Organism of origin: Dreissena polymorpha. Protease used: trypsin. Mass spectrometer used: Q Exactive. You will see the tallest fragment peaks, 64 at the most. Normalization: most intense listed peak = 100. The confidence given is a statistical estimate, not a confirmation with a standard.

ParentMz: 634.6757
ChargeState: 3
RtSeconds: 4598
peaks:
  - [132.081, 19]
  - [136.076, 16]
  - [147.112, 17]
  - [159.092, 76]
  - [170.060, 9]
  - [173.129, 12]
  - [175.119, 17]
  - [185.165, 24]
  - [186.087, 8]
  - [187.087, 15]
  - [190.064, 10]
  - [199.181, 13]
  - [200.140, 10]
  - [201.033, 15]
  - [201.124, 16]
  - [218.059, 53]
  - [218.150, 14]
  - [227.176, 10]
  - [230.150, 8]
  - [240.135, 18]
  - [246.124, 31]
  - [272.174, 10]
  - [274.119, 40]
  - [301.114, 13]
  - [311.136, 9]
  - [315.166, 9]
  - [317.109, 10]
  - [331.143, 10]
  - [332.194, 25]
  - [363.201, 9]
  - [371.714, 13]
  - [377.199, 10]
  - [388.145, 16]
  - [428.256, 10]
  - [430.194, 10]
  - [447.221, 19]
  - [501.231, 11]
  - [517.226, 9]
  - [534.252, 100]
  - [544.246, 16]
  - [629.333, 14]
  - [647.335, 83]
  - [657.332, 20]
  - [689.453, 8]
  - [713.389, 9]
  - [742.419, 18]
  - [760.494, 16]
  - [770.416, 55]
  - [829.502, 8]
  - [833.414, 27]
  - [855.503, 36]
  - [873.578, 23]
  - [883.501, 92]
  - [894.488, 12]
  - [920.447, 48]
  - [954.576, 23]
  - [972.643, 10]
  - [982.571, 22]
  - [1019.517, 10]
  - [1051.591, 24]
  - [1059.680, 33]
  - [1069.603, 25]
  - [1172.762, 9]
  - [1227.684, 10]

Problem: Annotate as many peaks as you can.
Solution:
147.11: y1 +K
218.15: y2 +A
332.19: y3 +N
447.22: y4 +D
534.25: y5 +S
647.34: y6 +I
833.41: y7 +W
920.45: y8 +S
1019.52: y9 +V
388.15: b4
544.25: b5 +R
657.33: b6 +L
770.42: b7 +L
883.50: b8 +L
982.57: b9 +V
1069.60: b10 +S
200.14: y2-H2O
201.12: y2-NH3
315.17: y3-NH3
430.19: y4-NH3
517.23: y5-NH3
1227.68: y11-H2O
377.20: b7-NH3++
1051.59: b10-H2O
629.33: a6
742.42: a7
855.50: a8
954.58: a9
186.09: int(NA)
199.18: int(LL-CO)
227.18: int(LL)
246.12: int(SW-CO)
274.12: int(SW)
301.11: int(DNA)
317.11: int(SDN)
159.09: W immonium

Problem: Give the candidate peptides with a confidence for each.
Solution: GNTDRLLLVSWISDNAK, very high